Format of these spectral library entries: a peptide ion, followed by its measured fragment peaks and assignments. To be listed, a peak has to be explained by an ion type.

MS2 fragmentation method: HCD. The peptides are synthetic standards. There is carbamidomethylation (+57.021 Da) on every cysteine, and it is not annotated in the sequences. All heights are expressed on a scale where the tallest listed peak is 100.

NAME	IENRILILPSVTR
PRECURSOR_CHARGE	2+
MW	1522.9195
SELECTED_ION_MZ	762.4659
175.118 = 83 "y1"
215.140 = 22 "a2"
496.249 = 28 "b4-NH3"
513.271 = 24 "b4"
559.325 = 54 "y5"
641.400 = 100 "y11^2+"
672.406 = 43 "y6"
753.456 = 23 "precursor-H2O^2+"
753.961 = 49 "precursor-NH3^2+"
785.489 = 37 "y7"
852.534 = 31 "b7"
898.574 = 51 "y8"
965.617 = 34 "b8"
1011.655 = 55 "y9"
1150.725 = 28 "y10-NH3"
Reliability: 99%